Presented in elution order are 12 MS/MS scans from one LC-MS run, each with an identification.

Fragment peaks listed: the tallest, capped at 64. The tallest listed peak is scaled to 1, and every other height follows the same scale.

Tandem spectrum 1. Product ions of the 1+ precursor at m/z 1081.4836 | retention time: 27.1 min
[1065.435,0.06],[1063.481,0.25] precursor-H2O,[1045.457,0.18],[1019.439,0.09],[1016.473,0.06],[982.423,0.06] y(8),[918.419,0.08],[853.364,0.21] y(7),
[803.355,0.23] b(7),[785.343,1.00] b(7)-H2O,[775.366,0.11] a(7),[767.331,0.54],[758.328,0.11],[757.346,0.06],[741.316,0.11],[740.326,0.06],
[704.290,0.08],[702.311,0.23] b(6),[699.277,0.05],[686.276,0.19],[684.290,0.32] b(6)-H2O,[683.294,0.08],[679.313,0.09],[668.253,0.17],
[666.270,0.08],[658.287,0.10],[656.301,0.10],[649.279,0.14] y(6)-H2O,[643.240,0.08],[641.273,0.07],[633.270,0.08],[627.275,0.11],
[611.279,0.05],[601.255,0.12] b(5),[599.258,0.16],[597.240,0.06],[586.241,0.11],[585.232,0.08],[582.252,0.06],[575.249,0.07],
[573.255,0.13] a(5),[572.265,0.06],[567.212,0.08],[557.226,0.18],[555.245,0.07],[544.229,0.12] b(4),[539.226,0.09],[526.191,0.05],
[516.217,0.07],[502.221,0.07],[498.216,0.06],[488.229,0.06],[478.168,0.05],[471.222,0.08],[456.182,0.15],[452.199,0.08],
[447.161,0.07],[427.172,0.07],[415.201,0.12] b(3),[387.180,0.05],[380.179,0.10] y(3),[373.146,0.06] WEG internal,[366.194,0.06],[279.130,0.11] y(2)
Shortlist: {"VEWEGTTPY": "almost certain"}
Mods: none; Theoretical neutral mass: 1080.4764 Da; Precursor error: -0.1 ppm; Cleavages seen: 7 of 8; From protein: PHD finger protein 19 (PHF19, Q5T6S3); Protein's organism: Homo sapiens

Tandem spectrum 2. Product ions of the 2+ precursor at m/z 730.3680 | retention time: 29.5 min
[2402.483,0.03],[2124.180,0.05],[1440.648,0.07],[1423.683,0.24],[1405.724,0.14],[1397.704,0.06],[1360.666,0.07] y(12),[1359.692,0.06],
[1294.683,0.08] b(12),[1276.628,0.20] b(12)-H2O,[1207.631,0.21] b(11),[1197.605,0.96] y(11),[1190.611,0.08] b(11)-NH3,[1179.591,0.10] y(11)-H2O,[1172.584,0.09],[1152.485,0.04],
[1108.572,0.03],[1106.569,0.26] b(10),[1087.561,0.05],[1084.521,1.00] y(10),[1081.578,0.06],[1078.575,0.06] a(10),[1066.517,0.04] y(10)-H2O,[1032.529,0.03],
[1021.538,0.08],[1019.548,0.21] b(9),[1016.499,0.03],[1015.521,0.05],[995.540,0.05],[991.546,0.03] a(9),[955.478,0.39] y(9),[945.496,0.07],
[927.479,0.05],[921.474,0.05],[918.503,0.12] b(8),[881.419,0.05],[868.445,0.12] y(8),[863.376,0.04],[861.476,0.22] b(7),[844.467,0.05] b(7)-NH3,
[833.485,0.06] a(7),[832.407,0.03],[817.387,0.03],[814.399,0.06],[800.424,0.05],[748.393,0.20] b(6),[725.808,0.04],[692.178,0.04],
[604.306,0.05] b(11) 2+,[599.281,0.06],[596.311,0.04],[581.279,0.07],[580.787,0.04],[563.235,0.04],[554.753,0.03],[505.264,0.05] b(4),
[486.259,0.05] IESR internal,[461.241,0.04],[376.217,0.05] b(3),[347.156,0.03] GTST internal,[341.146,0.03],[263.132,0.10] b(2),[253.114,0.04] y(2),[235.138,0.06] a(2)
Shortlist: {"VYIESRIGTSTSF": "almost certain"}
Mods: none; Theoretical neutral mass: 1458.7355 Da; Precursor error: -9.6 ppm; Cleavages seen: 12 of 12; From protein: Kinesin-like protein KIF20A (KIF20A, O95235); Protein's organism: Homo sapiens

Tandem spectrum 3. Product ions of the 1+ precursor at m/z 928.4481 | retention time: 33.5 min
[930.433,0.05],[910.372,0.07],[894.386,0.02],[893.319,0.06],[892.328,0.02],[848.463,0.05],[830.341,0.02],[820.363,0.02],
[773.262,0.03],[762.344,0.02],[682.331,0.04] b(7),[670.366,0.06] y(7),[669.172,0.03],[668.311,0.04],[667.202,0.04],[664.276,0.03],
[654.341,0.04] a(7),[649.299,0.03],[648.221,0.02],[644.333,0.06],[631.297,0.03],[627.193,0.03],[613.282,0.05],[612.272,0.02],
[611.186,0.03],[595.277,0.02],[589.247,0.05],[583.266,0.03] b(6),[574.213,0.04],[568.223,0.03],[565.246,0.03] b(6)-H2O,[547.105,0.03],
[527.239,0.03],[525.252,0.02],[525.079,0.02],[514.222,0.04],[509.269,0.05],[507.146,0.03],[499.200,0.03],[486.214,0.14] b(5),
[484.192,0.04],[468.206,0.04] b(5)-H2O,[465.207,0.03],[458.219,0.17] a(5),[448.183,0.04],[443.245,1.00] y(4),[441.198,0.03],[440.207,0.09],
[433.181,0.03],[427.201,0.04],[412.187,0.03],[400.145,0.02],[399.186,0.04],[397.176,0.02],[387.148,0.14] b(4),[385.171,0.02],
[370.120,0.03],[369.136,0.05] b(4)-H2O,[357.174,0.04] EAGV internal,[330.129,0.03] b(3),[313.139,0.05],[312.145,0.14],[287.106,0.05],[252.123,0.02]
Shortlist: {"EEAGVPVDL": "almost certain"}
Mods: none; Theoretical neutral mass: 927.4549 Da; Precursor error: -15.2 ppm; Cleavages seen: 6 of 8; From protein: Patatin-like phospholipase domain-containing protein 6 (PNPLA6, Q8IY17); Protein's organism: Homo sapiens

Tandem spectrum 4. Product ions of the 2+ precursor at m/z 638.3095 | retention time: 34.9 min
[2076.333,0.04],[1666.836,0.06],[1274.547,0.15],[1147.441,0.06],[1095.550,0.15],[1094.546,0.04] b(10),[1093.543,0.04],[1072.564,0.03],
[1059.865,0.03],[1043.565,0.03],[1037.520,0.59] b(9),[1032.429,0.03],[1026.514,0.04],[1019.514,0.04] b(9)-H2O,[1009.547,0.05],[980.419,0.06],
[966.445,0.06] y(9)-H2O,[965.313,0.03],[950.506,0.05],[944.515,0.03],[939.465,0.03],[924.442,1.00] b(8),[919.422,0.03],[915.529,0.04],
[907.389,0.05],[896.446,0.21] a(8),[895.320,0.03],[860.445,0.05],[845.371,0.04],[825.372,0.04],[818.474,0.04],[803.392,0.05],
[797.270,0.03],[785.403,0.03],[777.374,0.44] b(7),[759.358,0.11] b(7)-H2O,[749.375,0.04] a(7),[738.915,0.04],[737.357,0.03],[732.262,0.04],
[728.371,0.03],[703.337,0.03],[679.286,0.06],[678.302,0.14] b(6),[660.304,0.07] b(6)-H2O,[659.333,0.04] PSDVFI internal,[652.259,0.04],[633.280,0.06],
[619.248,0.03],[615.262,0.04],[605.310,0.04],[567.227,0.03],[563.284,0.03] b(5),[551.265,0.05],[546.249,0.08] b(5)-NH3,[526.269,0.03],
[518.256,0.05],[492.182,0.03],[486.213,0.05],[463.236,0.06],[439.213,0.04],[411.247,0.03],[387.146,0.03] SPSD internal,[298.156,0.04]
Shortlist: {"KYSPSDVFIGY": "almost certain"}
Mods: none; Theoretical neutral mass: 1274.6183 Da; Precursor error: -10.9 ppm; Cleavages seen: 6 of 10; From protein: E3 ubiquitin-protein ligase RNF213 (RNF213, Q63HN8); Protein's organism: Homo sapiens

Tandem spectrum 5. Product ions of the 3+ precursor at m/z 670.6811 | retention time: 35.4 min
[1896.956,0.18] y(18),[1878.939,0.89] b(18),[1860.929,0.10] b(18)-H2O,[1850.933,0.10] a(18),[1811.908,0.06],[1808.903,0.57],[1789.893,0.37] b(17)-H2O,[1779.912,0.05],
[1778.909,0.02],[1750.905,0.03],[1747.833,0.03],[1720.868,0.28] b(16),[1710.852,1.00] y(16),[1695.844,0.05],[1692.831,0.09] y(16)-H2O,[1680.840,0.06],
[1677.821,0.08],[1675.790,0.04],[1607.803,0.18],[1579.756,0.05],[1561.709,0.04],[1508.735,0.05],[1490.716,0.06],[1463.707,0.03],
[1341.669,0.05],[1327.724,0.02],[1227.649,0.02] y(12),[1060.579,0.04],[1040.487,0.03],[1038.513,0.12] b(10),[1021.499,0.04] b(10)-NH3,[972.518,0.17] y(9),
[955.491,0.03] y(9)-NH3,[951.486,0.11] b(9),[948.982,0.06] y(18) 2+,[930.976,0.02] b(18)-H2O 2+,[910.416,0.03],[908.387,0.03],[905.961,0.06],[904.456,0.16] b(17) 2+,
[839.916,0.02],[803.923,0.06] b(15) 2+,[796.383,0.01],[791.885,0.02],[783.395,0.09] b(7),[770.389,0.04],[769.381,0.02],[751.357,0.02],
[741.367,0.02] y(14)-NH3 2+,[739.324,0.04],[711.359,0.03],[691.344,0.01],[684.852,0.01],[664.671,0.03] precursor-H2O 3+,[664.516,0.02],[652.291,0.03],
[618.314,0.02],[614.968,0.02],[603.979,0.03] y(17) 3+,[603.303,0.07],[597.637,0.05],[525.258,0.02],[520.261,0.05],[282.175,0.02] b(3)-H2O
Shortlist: {"ISVPDRDPASPLRMANSAL": "almost certain"}
Mods: none; Theoretical neutral mass: 2009.0364 Da; Precursor error: -7.4 ppm; Cleavages seen: 10 of 18; From protein: Transmembrane glycoprotein NMB (GPNMB, Q14956); Protein's organism: Homo sapiens

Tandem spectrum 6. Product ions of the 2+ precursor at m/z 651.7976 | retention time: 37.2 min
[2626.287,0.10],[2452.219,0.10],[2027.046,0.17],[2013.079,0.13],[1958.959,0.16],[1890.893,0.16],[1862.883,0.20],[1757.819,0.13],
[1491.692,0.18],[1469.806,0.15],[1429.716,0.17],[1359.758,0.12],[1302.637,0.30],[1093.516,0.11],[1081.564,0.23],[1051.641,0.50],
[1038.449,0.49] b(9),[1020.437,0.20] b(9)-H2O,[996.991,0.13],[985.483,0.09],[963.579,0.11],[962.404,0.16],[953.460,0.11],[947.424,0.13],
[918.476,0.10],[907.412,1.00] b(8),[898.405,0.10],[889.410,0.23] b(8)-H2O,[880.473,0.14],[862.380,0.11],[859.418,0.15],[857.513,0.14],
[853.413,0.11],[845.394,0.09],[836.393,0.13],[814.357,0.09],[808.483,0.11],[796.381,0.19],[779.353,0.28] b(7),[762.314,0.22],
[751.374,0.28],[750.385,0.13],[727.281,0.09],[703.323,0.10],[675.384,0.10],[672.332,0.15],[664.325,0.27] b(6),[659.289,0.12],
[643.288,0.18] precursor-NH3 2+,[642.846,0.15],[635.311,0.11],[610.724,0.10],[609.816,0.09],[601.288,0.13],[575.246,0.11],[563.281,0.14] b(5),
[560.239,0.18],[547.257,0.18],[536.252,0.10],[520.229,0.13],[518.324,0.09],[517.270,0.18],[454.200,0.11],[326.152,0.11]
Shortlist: {"IYASQTDQMVF": "almost certain"}
Mods: none; Theoretical neutral mass: 1301.5962 Da; Precursor error: -11.9 ppm; Cleavages seen: 5 of 10; From protein: Charged multivesicular body protein 7 (CHMP7, Q8WUX9); Protein's organism: Homo sapiens

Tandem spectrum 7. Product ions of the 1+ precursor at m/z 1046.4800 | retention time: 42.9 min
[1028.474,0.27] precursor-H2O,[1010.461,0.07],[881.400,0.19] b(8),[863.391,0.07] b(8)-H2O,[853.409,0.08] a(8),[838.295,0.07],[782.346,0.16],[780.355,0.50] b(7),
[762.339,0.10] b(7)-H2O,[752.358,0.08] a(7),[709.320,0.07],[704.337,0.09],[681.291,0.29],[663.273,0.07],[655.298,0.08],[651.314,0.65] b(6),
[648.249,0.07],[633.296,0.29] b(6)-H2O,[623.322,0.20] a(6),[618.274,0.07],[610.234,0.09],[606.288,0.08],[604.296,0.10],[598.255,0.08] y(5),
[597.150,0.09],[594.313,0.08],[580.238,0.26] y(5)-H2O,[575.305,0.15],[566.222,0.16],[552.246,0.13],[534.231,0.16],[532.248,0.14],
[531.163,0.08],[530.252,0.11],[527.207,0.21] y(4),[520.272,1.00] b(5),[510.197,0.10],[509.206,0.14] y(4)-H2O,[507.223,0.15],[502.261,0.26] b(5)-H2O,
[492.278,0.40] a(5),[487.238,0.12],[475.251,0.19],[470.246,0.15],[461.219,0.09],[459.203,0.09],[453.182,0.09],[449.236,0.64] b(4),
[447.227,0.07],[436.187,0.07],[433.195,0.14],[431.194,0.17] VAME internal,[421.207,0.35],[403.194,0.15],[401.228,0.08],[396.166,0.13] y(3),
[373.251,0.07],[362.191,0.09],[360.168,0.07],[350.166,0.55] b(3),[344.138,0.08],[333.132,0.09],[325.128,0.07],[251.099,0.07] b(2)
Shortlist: {"SYVVAMETF": "almost certain"}
Mods: none; Theoretical neutral mass: 1045.4790 Da; Precursor error: -6.0 ppm; Cleavages seen: 7 of 8; From protein: DNA damage-binding protein 1 (DDB1, Q16531); Protein's organism: Homo sapiens

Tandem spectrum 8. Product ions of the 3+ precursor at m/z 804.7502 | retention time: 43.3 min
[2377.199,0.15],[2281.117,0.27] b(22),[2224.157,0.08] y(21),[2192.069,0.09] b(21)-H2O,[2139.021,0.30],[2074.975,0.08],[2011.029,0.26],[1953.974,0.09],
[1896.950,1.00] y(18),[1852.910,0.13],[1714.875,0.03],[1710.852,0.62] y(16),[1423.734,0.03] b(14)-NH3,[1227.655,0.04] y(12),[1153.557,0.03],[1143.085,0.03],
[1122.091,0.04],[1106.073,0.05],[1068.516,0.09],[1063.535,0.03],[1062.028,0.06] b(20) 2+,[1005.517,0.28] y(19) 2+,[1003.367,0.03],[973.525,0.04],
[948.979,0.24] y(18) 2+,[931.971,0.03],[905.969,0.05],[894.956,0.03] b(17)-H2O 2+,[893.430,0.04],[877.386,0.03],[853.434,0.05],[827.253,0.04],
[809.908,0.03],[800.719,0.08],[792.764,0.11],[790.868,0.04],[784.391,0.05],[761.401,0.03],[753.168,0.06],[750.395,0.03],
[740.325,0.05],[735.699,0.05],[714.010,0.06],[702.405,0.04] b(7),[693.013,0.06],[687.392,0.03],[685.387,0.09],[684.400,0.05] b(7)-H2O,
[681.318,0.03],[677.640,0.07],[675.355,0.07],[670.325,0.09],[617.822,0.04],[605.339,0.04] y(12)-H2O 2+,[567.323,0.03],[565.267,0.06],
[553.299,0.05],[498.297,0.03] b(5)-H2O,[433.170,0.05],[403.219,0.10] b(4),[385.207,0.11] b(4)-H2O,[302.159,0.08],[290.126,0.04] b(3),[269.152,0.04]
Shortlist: {"TSTLISVPDRDPASPLRMANSAL": "highly likely"}
Mods: none; Theoretical neutral mass: 2411.2479 Da; Precursor error: -7.9 ppm; Cleavages seen: 8 of 22; From protein: Transmembrane glycoprotein NMB (GPNMB, Q14956); Protein's organism: Homo sapiens

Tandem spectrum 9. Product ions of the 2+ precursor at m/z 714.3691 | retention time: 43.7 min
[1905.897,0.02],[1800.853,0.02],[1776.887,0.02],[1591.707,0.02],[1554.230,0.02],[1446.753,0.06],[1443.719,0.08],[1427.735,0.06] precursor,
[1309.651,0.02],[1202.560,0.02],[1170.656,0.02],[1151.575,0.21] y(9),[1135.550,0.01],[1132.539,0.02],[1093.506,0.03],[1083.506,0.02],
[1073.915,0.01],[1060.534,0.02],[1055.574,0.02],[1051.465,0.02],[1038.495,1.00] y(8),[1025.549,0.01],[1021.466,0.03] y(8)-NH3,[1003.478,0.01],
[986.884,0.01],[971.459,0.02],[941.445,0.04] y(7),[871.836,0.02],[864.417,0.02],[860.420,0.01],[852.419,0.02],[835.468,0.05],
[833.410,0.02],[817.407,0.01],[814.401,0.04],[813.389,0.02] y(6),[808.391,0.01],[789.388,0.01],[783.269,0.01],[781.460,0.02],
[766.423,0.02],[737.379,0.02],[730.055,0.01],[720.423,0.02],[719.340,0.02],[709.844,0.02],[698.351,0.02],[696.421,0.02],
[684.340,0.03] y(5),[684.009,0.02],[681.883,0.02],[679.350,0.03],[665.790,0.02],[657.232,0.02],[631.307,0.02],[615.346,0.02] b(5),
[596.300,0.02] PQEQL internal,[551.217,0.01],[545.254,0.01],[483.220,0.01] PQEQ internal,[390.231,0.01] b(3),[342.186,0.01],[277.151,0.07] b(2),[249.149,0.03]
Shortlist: {"LYLPQEQLTHW": "almost certain"}
Mods: none; Theoretical neutral mass: 1426.7245 Da; Precursor error: -0.6 ppm; Cleavages seen: 5 of 10; From protein: Uncharacterized protein C6orf62 (C6orf62, Q9GZU0); Protein's organism: Homo sapiens

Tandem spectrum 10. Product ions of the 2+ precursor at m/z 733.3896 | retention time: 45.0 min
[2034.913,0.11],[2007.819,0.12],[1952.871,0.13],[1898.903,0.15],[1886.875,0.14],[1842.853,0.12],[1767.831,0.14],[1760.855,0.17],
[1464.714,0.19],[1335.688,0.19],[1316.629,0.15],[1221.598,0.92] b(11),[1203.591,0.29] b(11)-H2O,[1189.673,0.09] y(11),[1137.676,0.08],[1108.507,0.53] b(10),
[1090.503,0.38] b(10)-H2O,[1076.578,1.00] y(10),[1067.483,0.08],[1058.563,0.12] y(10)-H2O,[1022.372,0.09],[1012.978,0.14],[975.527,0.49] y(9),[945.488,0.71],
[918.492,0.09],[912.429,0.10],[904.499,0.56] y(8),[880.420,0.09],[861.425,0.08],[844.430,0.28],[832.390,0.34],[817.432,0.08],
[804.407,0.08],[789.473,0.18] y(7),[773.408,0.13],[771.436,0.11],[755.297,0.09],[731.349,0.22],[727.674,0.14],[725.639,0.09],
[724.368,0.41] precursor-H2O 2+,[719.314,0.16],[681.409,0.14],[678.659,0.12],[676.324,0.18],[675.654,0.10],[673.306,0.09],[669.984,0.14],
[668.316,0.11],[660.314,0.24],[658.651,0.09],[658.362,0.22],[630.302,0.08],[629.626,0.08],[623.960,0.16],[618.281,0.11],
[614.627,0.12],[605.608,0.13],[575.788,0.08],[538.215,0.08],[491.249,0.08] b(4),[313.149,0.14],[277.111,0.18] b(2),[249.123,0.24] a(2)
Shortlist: {"EFITADSSKELLI": "almost certain"}
Mods: none; Theoretical neutral mass: 1464.7712 Da; Precursor error: -4.5 ppm; Cleavages seen: 7 of 12; From protein: mRNA cap guanine-N(7) methyltransferase (RNMT, O43148); Protein's organism: Homo sapiens

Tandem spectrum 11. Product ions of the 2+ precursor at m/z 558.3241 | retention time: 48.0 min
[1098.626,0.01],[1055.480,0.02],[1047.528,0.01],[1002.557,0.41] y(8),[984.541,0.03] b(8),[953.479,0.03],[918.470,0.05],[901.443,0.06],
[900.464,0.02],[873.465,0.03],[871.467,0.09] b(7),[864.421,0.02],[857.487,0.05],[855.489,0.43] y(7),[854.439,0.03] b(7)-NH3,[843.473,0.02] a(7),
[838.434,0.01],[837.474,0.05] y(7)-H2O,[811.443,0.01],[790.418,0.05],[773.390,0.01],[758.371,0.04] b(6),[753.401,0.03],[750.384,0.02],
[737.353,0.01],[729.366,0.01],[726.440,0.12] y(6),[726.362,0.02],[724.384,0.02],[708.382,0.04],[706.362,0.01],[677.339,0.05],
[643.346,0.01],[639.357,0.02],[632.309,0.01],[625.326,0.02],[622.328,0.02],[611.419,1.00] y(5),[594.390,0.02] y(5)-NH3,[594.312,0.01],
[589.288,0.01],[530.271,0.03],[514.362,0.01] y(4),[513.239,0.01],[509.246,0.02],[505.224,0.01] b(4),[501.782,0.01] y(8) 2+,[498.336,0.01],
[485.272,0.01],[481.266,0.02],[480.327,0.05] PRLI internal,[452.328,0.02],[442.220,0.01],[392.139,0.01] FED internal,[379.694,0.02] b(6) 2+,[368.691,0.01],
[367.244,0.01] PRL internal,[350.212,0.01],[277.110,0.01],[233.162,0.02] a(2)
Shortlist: {"IFEDPRLIL": "almost certain"}
Mods: none; Theoretical neutral mass: 1114.6386 Da; Precursor error: -4.5 ppm; Cleavages seen: 8 of 8; From protein: Integrator complex subunit 15 (INTS15, Q96N11); Protein's organism: Homo sapiens

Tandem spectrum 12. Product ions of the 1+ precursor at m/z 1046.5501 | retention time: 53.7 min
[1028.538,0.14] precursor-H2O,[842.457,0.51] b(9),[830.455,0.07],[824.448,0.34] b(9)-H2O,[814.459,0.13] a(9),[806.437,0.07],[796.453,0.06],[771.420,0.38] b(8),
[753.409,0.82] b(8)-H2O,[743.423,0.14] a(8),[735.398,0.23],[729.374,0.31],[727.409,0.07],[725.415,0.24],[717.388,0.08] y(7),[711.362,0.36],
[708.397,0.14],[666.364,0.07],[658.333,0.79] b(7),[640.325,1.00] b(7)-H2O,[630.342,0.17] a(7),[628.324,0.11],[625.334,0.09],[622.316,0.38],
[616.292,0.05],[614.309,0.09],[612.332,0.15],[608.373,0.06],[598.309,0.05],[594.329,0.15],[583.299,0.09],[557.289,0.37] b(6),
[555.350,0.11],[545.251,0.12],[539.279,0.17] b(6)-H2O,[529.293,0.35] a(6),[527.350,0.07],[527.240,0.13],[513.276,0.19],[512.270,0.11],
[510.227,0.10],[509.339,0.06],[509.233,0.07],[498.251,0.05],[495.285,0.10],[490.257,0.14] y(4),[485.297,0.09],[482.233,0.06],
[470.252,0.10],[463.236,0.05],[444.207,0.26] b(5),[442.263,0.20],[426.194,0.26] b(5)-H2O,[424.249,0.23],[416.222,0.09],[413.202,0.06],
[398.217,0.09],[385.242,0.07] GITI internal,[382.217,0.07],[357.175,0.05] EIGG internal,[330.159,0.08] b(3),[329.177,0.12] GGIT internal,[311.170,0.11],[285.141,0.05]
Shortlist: {"SEIGGITIAW": "almost certain"}
Mods: none; Theoretical neutral mass: 1045.5444 Da; Precursor error: -1.5 ppm; Cleavages seen: 6 of 9

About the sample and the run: Sampled organism(s): Homo sapiens. Conditions of this sample: material: pleural effusion cells; clinical group: epithelioid malignant pleural mesothelioma; extract: HLA class I peptides (W6/32 immunoprecipitation). No enzymatic digestion preceded the measurement of these peptides. Run on Bruker Daltonics timsTOF series.